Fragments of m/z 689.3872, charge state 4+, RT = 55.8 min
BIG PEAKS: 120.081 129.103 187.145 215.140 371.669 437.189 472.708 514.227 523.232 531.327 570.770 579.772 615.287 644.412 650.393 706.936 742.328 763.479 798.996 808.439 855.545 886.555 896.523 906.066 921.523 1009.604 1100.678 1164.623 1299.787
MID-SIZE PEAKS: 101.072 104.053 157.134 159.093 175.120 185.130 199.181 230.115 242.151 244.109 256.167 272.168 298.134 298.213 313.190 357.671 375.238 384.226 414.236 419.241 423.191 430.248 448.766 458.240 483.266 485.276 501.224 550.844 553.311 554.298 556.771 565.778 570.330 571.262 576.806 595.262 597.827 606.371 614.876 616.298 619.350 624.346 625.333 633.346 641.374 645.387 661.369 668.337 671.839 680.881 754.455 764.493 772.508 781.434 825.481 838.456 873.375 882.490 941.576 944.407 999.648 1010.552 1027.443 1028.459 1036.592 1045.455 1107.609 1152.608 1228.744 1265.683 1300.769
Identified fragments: y1 175.12 | y3 375.24 | y5 531.33 | y6 644.41 | y7 772.51 | y8 886.56 | y10 1100.68 | y10++ 550.84 | y11 1228.74 | y11++ 614.88 | y12 1299.79 | y12++ 650.39 | y13++ 706.94 | y14++ 763.48 | y15++ 799.00 | y16++ 855.55 | y17++ 906.07 | y18++ 941.58 | b5 595.26 | b5++ 298.13 | b6 742.33 | b6++ 371.67 | b7 873.38 | b7++ 437.19 | b8 944.41 | b8++ 472.71 | b9 1045.46 | b9++ 523.23 | b10++ 579.77 | b11++ 615.29 | b12++ 671.84 | b9-H2O 1027.44 | b9-H2O++ 514.23 | b10-H2O++ 570.77 | b10-NH3++ 571.26 | internal LA-CO 157.13 | internal LA 185.13 | internal TL-CO 187.15 | internal TL 215.14 | internal QT 230.12 | internal LAL 298.21 | internal IAQ 313.19 | internal IAQT 414.24 | Imm-Q 101.07 | Imm-M 104.05 | Imm-F 120.08
Best hit: DRHGEFMATLALIAQTLNKIGVTVR, probability 0.99
Molecular formula: C121H204N36O35S | Calculated mass: 2753.5011 Da | Matched intensity: 64% | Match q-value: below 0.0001 | From protein: Adenylosuccinate lyase (purB, Q6LYM0) | Protein positions: 229-253 | Taxon: Methanococcus maripaludis | Precursor neutral mass: 2753.520 Da

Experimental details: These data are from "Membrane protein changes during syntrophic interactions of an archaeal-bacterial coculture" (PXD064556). The study covers Nitratidesulfovibrio vulgaris str. Hildenborough and Methanococcus maripaludis S2. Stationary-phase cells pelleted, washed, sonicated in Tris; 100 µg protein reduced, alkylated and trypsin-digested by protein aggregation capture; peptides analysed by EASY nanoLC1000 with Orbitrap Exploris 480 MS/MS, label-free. Recorded for this sample: material: whole cells; medium: CCMA medium, anaerobic, 37 °C; time: stationary phase. Digestion: trypsin. These are HCD spectra acquired on Orbitrap Exploris 480.